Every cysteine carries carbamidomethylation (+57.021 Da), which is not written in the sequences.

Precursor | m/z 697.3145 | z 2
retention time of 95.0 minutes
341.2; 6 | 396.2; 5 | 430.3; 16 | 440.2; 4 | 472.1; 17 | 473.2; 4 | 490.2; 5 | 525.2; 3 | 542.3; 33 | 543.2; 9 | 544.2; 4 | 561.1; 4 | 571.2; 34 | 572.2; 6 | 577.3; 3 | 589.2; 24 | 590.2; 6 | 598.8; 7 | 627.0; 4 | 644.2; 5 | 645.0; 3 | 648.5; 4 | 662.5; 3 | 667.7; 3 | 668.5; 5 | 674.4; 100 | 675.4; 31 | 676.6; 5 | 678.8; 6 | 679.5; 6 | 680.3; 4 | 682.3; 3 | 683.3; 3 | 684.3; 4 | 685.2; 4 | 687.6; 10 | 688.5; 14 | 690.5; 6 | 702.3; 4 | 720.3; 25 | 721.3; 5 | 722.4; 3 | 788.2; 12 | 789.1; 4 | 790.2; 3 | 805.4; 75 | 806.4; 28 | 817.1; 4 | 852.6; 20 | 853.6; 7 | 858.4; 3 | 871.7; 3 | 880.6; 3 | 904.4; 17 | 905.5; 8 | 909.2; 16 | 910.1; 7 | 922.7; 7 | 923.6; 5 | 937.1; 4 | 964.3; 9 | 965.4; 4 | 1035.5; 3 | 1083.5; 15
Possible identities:
1. EGGDMVMPFPSAR (99%)
Modifications: none; Molecular formula: C59H92N16O19S2; Precursor mass error: -1.5 ppm; Backbone bonds with an ion: 6 of 12; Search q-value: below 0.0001; Observed mass: 1392.614 Da
Assigned peaks:
* 341.2 = b4-H2O
* 430.3 = y4
* 472.1 = b5-H2O
* 473.2 = b5-H2O isotope
* 490.2 = b5
* 571.2 = b6-H2O
* 572.2 = b6-H2O isotope
* 577.3 = y5
* 589.2 = b6
* 590.2 = b6 isotope
* 674.4 = y6
* 675.4 = y6 isotope
* 688.5 = precursor-H2O++
* 702.3 = b7-H2O
* 720.3 = b7
* 721.3 = b7 isotope
* 805.4 = y7
* 806.4 = y7 isotope
* 904.4 = y8
* 905.5 = y8 isotope
* 964.3 = b9
* 965.4 = b9 isotope
* 1035.5 = y9

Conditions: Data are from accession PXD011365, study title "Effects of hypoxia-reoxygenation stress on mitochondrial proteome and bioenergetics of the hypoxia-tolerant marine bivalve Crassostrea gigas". Sample origin: Magallana gigas. Experimental condition: material: gill mitochondria; extract: phosphoprotein-enriched mitochondrial proteins. The digesting enzyme was trypsin. Dissociation method: CID. MS2 resolution: low (0.5 m/z tolerance).